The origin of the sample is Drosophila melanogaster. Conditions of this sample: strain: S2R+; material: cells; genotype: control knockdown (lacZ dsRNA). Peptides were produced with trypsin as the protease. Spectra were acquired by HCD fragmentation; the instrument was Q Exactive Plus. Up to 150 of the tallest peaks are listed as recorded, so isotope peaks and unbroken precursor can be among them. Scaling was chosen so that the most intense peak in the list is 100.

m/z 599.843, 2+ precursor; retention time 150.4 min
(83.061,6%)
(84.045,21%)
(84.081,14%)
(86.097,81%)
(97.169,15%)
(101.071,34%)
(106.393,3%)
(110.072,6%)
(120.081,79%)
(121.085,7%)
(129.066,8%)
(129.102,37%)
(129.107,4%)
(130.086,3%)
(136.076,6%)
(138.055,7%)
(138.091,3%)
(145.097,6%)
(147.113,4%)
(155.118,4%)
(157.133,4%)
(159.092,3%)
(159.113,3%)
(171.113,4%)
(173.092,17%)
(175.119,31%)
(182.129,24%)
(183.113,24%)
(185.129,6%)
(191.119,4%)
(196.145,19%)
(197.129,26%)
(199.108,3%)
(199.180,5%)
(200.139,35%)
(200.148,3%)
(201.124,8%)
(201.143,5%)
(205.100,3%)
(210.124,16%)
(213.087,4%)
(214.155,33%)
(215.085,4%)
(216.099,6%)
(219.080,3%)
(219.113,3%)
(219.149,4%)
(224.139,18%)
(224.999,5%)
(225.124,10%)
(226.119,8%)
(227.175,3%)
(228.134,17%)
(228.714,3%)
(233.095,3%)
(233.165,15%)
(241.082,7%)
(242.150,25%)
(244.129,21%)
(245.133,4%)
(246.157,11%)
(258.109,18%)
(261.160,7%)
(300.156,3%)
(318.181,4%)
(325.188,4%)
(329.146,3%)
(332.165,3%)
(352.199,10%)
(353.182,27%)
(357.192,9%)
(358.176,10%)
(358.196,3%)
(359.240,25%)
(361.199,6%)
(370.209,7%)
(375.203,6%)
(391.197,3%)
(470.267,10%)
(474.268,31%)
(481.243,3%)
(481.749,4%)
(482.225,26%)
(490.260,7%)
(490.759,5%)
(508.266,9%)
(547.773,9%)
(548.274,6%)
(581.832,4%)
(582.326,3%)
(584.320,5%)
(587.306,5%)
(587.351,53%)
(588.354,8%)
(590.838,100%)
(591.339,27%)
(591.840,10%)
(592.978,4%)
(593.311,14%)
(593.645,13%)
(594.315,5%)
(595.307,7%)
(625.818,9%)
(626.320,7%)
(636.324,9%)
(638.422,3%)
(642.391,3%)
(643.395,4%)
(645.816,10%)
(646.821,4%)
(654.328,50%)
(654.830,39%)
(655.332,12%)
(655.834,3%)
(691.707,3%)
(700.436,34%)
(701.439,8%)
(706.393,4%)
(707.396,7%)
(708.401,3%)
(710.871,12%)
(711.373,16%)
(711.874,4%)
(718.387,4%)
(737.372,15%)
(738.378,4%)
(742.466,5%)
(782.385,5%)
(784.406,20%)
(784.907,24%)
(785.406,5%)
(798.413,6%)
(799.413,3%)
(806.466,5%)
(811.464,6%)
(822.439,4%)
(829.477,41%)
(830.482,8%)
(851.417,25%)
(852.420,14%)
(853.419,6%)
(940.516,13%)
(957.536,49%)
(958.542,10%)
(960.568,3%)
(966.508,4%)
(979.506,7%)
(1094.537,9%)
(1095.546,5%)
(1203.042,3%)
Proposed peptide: QLQEILDIAR - very high, 99%
Formula: C52H91N15O17; Calculated monoisotopic mass: 1197.6717 Da; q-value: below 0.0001; Protein's organism: Drosophila melanogaster; Neutral mass: 1197.671 Da
What each peak is: 84.045 [imm. E-H2O] | 86.097 [imm. L/I] | 101.071 [a1] | 157.133 [internal-IA-CO] | 175.119 [y1] | 185.129 [internal-IA] | 199.180 [internal-IL-CO] | 214.155 [a2] | 224.139 [b2-H2O] | 225.124 [b2-NH3] | 227.175 [internal-IL] | 242.150 [b2] | 246.157 [y2] | 258.109 [internal-QE] | 300.156 [internal-DIA] | 352.199 [b3-H2O] | 353.182 [b3-NH3] | 359.240 [y3] | 370.209 [b3] | 470.267 [y8-H2O++] | 474.268 [y4] | 481.243 [b4-H2O] | 482.225 [b4-NH3] | 587.351 [y5] | 588.354 [y5 13C] | 590.838 [prec-H2O++] | 591.339 [prec-H2O++ 13C] | 591.840 [prec-H2O++ 13C2] | 595.307 [b5-NH3] | 700.436 [y6] | 701.439 [y6 13C] | 811.464 [y7-H2O] | 822.439 [b7-H2O] | 829.477 [y7] | 830.482 [y7 13C] | 940.516 [y8-NH3] | 957.536 [y8] | 958.542 [y8 13C]
Probable second peptide in the scan: TAAFVLAM[+15.9949]LSR, charge 2, m/z 598.33; its peaks: 173.092 [b2] | 244.129 [b3] | 391.197 [b4] | 593.311 [y5] | 706.393 [y6]